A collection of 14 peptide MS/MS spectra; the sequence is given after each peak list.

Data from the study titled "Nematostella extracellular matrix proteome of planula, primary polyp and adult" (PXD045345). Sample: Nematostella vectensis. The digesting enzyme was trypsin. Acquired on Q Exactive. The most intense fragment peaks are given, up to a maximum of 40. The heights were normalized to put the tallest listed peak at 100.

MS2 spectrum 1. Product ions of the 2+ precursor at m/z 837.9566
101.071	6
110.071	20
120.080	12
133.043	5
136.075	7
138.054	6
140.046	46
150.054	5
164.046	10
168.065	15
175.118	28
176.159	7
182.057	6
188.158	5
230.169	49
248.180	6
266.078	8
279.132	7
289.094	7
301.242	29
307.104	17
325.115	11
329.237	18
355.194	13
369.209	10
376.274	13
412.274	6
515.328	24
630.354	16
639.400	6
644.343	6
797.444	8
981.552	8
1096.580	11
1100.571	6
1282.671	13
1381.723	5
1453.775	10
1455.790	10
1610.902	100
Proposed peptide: [TMT6plex]-VM[Oxidation]VQNIDDVLQR
Confidence: probable, 90%
Other possibilities: none
Mass error: +0.8 ppm; Backbone bonds with an ion: 5 of 11; Neutral mass: 1673.899 Da
Fragment assignments:
101.071	Imm-Q
175.118	y1
230.169	whole tag
301.242	a1
329.237	b1
412.274	b2-64
515.328	y4
630.354	y5
639.400	b4-64
981.552	b7-64
1096.580	b8-64
1100.571	y9
1282.671	y11-64

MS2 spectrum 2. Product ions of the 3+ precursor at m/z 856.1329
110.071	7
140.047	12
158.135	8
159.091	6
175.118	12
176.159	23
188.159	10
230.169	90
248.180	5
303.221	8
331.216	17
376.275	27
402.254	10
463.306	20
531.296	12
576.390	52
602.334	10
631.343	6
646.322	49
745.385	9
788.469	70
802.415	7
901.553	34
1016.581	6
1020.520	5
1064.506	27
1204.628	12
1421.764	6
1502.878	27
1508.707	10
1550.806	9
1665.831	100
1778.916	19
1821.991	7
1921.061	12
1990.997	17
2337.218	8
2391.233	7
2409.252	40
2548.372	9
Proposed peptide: [TMT6plex]-TAEDVGFDK[TMT6plex]EDIPDLSK[TMT6plex]
Confidence: confident, 99%
Other possibilities: none
Mass error: -0.5 ppm; Backbone bonds with an ion: 14 of 16; Neutral mass: 2565.377 Da
Fragment assignments:
230.169	whole tag
303.221	a1
331.216	b1
376.275	y1
402.254	b2
463.306	y2
531.296	b3
576.390	y3
602.334	internal-DK[TMT6plex]E
646.322	b4
745.385	b5
788.469	y5
802.415	b6
901.553	y6
1016.581	y7
1064.506	b8
1421.764	b9
1502.878	y9
1550.806	b10
1665.831	b11
1778.916	b12
1821.991	y12
1921.061	y13
1990.997	b14

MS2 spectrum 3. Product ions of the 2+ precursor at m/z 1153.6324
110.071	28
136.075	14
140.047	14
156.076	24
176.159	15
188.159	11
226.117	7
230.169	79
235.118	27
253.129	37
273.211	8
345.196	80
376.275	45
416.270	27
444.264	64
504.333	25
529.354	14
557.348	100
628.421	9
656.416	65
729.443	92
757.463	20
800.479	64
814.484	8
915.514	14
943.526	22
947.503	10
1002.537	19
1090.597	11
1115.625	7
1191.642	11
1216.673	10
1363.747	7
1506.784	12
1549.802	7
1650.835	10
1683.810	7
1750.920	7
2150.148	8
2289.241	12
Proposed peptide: [TMT6plex]-DVLVTGEFTLSDAPQQK[TMT6plex]
Confidence: confident, 99%
Other possibilities: none
Mass error: -3.0 ppm; Backbone bonds with an ion: 15 of 16; Neutral mass: 2305.250 Da
Fragment assignments:
226.117	internal-PQ
230.169	whole tag
345.196	b1
376.275	y1
416.270	a2
444.264	b2
504.333	y2
529.354	a3
557.348	b3
628.421	a4
656.416	b4
729.443	y4
757.463	b5
800.479	y5
814.484	b6
915.514	y6
943.526	b7
1002.537	y7
1090.597	b8
1115.625	y8
1191.642	b9
1216.673	y9
1363.747	y10
1506.784	b12
1549.802	y12
1650.835	y13

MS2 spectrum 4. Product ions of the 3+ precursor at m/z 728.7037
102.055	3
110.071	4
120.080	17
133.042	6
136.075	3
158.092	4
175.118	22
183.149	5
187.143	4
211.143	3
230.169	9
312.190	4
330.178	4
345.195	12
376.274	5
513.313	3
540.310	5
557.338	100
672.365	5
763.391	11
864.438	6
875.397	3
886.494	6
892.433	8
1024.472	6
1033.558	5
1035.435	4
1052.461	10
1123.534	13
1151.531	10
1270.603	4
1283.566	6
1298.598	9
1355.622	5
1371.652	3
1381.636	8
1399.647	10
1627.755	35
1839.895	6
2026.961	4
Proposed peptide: [TMT6plex]-DFRDEC[Carbamidomethyl]VFTIDPLTAR
Confidence: confident, 99%
Other possibilities: none
Mass error: +0.4 ppm; Backbone bonds with an ion: 10 of 15; Neutral mass: 2183.089 Da
Fragment assignments:
102.055	Imm-E
120.080	Imm-F
133.042	Imm-C(cam)
158.092	y1-17
175.118	y1
183.149	internal-PL-28
211.143	internal-PL
230.169	whole tag
312.190	internal-PLT
330.178	y3-17
345.195	b1
540.310	y5-17
557.338	y5
672.365	y6
763.391	b4
864.438	a5
886.494	y8
892.433	b5
1024.472	a6
1033.558	y9
1035.435	b6-17
1052.461	b6
1123.534	a7
1151.531	b7
1270.603	a8
1298.598	b8
1371.652	a9
1381.636	b9-18
1399.647	b9
1627.755	b11
1839.895	y15

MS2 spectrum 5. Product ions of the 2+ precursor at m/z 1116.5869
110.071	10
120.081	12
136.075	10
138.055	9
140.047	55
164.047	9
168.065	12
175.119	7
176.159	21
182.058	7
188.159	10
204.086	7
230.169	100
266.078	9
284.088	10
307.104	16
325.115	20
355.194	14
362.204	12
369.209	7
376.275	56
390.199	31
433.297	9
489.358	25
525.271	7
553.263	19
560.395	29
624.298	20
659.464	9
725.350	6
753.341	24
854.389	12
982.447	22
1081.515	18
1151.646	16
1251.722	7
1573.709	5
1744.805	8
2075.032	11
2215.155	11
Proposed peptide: [TMT6plex]-C[Carbamidomethyl]YAETQVSFEEVALK[TMT6plex]
Confidence: confident, 99%
Other possibilities: none
Mass error: +1.9 ppm; Backbone bonds with an ion: 11 of 14; Neutral mass: 2231.159 Da
Fragment assignments:
120.081	Imm-F
136.075	Imm-Y
230.169	whole tag
362.204	a1
376.275	y1
390.199	b1
489.358	y2
525.271	a2
553.263	b2
560.395	y3
624.298	b3
659.464	y4
725.350	a4
753.341	b4
854.389	b5
982.447	b6
1081.515	b7
1151.646	y8
1573.709	b11

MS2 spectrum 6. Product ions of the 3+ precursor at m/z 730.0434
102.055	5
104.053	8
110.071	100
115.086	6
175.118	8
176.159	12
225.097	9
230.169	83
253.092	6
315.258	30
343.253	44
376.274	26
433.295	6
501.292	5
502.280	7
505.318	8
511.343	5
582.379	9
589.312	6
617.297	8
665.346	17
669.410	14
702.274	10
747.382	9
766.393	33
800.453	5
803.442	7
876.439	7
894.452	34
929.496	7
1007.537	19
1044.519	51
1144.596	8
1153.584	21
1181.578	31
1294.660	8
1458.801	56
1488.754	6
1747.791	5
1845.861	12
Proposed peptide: [TMT6plex]-IPAASMEDHLQTC[Carbamidomethyl]EK[TMT6plex]
Confidence: confident, 99%
Other possibilities: none
Mass error: +0.6 ppm; Backbone bonds with an ion: 13 of 14; Neutral mass: 2187.108 Da
Fragment assignments:
102.055	Imm-E
104.053	Imm-M
110.071	Imm-H
225.097	internal-DH-28
230.169	whole tag
253.092	internal-DH
315.258	a1
343.253	b1
376.274	y1
505.318	y2
511.343	b3
582.379	b4
665.346	y3
669.410	b5
766.393	y4
800.453	b6
876.439	y5-18
894.452	y5
929.496	b7
1007.537	y6
1044.519	b8
1144.596	y7
1153.584	a9
1181.578	b9
1294.660	b10
1845.861	y14

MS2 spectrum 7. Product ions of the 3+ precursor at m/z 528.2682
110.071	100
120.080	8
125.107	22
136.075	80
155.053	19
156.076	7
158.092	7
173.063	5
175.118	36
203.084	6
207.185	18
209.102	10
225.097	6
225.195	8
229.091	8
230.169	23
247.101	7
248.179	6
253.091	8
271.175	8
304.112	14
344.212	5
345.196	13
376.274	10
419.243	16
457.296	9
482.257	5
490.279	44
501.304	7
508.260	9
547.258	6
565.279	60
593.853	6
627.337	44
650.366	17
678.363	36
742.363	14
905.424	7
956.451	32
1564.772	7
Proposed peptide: [TMT6plex]-DYGLYDHAMLR
Confidence: confident, 99%
Other possibilities: none
Mass error: +1.0 ppm; Backbone bonds with an ion: 9 of 10; Neutral mass: 1581.783 Da
Fragment assignments:
110.071	Imm-H
136.075	Imm-Y
158.092	y1-17
175.118	y1
203.084	internal-AM
209.102	internal-HA
225.097	internal-DH-28
230.169	whole tag
253.091	internal-DH
271.175	y2-17
345.196	b1
419.243	y3
490.279	y4
508.260	b2
547.258	b7^2
565.279	b3
627.337	y5
650.366	a4
678.363	b4
742.363	y6
905.424	y7
956.451	b6

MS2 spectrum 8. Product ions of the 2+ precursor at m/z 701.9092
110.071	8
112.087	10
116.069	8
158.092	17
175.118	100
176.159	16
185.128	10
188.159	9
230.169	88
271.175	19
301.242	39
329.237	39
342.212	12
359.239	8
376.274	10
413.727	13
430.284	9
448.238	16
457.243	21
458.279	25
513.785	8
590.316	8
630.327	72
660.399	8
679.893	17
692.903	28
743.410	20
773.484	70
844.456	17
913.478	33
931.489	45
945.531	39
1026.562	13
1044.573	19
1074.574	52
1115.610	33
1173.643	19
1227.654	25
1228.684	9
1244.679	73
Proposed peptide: [TMT6plex]-VEGDITSIALR
Confidence: confident, 99%
Other possibilities: none
Mass error: +0.6 ppm; Backbone bonds with an ion: 9 of 10; Neutral mass: 1401.804 Da
Fragment assignments:
112.087	Imm-R-17
158.092	y1-17
175.118	y1
185.128	internal-IA
230.169	whole tag
271.175	y2-17
301.242	a1
329.237	b1
342.212	y3-17
359.239	y3
430.284	a2
458.279	b2
630.327	b4
660.399	y6
692.903	precursor-18^2
743.410	b5
773.484	y7
844.456	b6
913.478	b7-18
931.489	b7
945.531	y9
1026.562	b8-18
1044.573	b8
1074.574	y10
1115.610	b9
1228.684	b10

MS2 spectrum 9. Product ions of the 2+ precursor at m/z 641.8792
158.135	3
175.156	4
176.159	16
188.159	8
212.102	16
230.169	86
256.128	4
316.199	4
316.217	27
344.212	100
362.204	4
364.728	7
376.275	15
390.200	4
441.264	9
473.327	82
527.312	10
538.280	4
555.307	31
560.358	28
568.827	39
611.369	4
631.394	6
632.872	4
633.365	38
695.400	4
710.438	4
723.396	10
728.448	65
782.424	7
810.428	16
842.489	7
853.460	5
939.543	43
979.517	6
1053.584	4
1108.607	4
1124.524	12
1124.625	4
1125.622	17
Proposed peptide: [TMT6plex]-NPNPASPK[TMT6plex]
Confidence: confident, 99%
Other possibilities: none
Mass error: -0.6 ppm; Backbone bonds with an ion: 7 of 7; Neutral mass: 1281.744 Da
Fragment assignments:
212.102	internal-PN
230.169	whole tag
256.128	internal-PAS
316.199	y4^2
316.217	a1
344.212	b1
364.728	y5^2
376.275	y1
441.264	b2
473.327	y2
527.312	a3
538.280	b3-17
555.307	b3
560.358	y3
631.394	y4
632.872	precursor-18^2
633.365	precursor-17^2
695.400	a5
710.438	y5-18
723.396	b5
728.448	y5
810.428	b6
842.489	y6
939.543	y7

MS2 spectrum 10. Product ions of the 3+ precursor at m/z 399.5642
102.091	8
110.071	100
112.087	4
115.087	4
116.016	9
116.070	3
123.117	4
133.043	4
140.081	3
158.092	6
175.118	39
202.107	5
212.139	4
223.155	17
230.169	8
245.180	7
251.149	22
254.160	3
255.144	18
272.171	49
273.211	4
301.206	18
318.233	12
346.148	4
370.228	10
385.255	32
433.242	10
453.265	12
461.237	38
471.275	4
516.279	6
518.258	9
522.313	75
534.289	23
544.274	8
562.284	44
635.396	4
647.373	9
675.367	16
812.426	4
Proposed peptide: [TMT6plex]-AC[Carbamidomethyl]TIHLPR
Confidence: confident, 99%
Other possibilities: none
Mass error: +0.8 ppm; Backbone bonds with an ion: 7 of 7; Neutral mass: 1195.671 Da
Fragment assignments:
110.071	Imm-H
112.087	Imm-R-17
133.043	Imm-C(cam)
158.092	y1-17
175.118	y1
223.155	internal-IH-28
230.169	whole tag
251.149	internal-IH
254.160	y2-18
255.144	y2-17
272.171	y2
273.211	a1
301.206	b1
385.255	y3
433.242	a2
461.237	b2
522.313	y4
534.289	a3
544.274	b3-18
562.284	b3
635.396	y5
647.373	a4
675.367	b4
812.426	b5

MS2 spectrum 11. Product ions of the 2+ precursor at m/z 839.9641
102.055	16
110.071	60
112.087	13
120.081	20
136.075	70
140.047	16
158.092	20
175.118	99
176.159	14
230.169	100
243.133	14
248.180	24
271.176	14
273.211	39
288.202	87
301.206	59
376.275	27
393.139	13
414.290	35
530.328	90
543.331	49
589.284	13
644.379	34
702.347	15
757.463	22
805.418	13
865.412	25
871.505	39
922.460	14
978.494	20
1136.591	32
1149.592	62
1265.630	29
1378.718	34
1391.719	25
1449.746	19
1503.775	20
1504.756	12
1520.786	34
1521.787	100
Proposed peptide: [TMT6plex]-ALETLNYDLELR
Confidence: confident, 99%
Other possibilities: none
Mass error: -0.2 ppm; Backbone bonds with an ion: 9 of 11; Neutral mass: 1677.914 Da
Fragment assignments:
102.055	Imm-E
112.087	Imm-R-17
136.075	Imm-Y
158.092	y1-17
175.118	y1
230.169	whole tag
243.133	internal-LE
271.176	y2-17
273.211	a1
288.202	y2
301.206	b1
393.139	internal-NYD
414.290	b2
530.328	y4
543.331	b3
644.379	b4
757.463	b5
871.505	b6
922.460	y7
1136.591	y9
1149.592	b8
1265.630	y10
1378.718	y11
1391.719	b10

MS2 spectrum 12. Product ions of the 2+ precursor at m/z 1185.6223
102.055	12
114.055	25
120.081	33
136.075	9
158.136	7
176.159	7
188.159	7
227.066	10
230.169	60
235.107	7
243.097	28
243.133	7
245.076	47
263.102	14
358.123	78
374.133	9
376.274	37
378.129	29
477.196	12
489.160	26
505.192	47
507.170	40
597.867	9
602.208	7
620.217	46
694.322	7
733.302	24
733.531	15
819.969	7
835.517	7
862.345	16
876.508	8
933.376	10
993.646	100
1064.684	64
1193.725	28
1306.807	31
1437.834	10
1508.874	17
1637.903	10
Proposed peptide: [Acetyl]-AEDFDIEAMLEAPYK[TMT6plex]K[TMT6plex]
Confidence: confident, 99%
Other possibilities: none
Mass error: +3.0 ppm; Backbone bonds with an ion: 14 of 15; Neutral mass: 2369.230 Da
Fragment assignments:
102.055	Imm-E
114.055	b1
120.081	Imm-F
136.075	Imm-Y
227.066	internal-ED-18
230.169	whole tag
235.107	internal-DF-28
243.097	b2
243.133	internal-IE
245.076	internal-ED
263.102	internal-DF
358.123	b3
376.274	y1
378.129	internal-DFD
477.196	a4
505.192	b4
507.170	internal-EDFD
602.208	b5-18
620.217	b5
733.302	b6
733.531	y2
862.345	b7
933.376	b8
993.646	y4
1064.684	y5
1193.725	y6
1306.807	y7
1508.874	y9

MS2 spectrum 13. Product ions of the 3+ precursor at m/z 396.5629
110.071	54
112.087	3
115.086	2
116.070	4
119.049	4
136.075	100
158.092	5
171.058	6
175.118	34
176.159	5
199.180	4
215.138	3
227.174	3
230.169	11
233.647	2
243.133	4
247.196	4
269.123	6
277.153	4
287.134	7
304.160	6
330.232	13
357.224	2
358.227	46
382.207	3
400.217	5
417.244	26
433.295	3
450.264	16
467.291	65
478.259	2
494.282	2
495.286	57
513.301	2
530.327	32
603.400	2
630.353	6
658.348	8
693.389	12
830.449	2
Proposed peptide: [TMT6plex]-QHYLLER
Confidence: confident, 99%
Other possibilities: none
Mass error: +0.6 ppm; Backbone bonds with an ion: 6 of 6; Neutral mass: 1186.667 Da
Fragment assignments:
110.071	Imm-H
112.087	Imm-R-17
136.075	Imm-Y
158.092	y1-17
175.118	y1
199.180	internal-LL-28
215.138	internal-LE-28
227.174	internal-LL
230.169	whole tag
243.133	internal-LE
277.153	internal-YL
287.134	y2-17
304.160	y2
330.232	a1
358.227	b1
400.217	y3-17
417.244	y3
467.291	a2
478.259	b2-17
495.286	b2
513.301	y4-17
530.327	y4
630.353	a3
658.348	b3
693.389	y5
830.449	y6

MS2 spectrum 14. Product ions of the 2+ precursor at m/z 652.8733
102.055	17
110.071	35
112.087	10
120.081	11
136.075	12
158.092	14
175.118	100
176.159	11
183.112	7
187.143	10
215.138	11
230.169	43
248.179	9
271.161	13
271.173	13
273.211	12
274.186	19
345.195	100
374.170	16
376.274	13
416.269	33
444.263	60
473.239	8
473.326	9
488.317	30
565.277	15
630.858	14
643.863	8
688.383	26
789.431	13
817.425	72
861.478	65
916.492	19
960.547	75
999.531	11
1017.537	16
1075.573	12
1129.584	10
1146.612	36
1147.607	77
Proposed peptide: [TMT6plex]-DVPFEVTLR
Confidence: confident, 99%
Other possibilities: none
Mass error: -1.4 ppm; Backbone bonds with an ion: 7 of 8; Neutral mass: 1303.732 Da
Fragment assignments:
102.055	Imm-E
112.087	Imm-R-17
120.081	Imm-F
158.092	y1-17
175.118	y1
187.143	internal-TL-28
215.138	internal-TL
230.169	whole tag
271.173	y2-17
345.195	b1
374.170	internal-PFE
416.269	a2
444.263	b2
473.239	internal-VPFE
488.317	y4
643.863	precursor-18^2
688.383	b4
789.431	a5
817.425	b5
861.478	y7
916.492	b6
960.547	y8
999.531	b7-18
1017.537	b7